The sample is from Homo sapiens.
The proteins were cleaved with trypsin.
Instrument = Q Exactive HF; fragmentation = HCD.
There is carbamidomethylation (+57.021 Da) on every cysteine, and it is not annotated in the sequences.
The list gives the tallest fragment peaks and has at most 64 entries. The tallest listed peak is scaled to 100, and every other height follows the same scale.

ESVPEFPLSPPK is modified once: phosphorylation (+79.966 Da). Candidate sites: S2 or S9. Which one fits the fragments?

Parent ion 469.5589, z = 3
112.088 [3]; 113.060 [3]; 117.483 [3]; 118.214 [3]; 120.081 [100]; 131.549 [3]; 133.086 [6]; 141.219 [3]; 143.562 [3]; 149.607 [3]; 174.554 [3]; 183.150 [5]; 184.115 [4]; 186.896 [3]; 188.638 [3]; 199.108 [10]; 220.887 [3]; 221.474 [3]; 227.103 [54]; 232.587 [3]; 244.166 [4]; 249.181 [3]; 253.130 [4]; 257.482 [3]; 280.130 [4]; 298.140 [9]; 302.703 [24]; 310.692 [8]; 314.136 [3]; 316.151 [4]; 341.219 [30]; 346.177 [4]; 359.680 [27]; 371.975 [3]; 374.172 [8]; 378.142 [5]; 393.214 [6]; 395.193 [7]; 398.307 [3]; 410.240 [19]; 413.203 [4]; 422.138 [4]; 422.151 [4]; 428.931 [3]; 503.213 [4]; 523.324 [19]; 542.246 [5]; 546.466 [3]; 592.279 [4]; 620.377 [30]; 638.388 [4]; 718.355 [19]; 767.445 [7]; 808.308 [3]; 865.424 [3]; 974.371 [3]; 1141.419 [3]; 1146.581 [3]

Agreement with y6(2+) at 359.680, b5 at 542.246 and y6 at 718.355 is found for S9 but not for S2. The modification is on S9: ESVPEFPLS[Phospho]PPK.

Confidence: secure, 99%
Marked peaks:
- y2, 244.166
- y3, 341.219
- y6, 718.355
- y6(2+), 359.680
- y7, 865.424
- b3, 316.151
- b4, 413.203
- b5, 542.246
- y4-H3PO4, 410.240
- y5-H3PO4, 523.324
- y6-H3PO4, 620.377
- y6-H3PO4(2+), 310.692
- y7-H3PO4, 767.445
- b3-H2O, 298.140
- b4-H2O, 395.193
- internal-PE-CO, 199.108
- internal-PE, 227.103
- internal-PEF, 374.172
- internal-PLS[Phospho], 378.142
- Imm-F, 120.081